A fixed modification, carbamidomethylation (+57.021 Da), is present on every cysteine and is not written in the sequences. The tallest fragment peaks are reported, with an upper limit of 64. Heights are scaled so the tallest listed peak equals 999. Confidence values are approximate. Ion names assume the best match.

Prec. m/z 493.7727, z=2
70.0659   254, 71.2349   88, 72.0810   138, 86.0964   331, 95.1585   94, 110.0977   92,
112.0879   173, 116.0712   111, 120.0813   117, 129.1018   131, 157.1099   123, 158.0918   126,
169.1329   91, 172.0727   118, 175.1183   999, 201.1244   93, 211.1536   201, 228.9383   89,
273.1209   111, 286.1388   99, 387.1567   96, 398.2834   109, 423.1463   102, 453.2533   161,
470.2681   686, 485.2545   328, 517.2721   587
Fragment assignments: 175.12 -> y1 | 517.27 -> y4 | 470.27 -> b4 | 157.11 -> y1-H2O | 158.09 -> y1-NH3 | 273.12 -> y2-NH3 | 387.16 -> y3-NH3 | 453.25 -> b4-NH3 | 485.25 -> precursor-NH3++ | 72.08 -> imm V | 86.10 -> imm L/I | 112.09 -> imm R-NH3
Shortlist: {"RVVDLNDR": 0.85, "something else": 0.15}
Modified residues: none; Monoisotopic mass: 985.5305 Da; Error: +0.4 ppm; Share of listed intensity explained: 68%; Bonds covered: 2 of 7; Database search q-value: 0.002; From protein: Formate--tetrahydrofolate ligase (fhs, Q04K90); Measured neutral mass: 985.531 Da; Stretches of unproven order: R1-D4, L5-D7

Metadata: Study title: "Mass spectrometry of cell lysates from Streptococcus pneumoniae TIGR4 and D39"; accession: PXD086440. Species listed for the study: Streptococcus pneumoniae TIGR4 and Streptococcus pneumoniae D39. The proteins underwent trypsin digestion. Acquisition instrument: Q Exactive HF.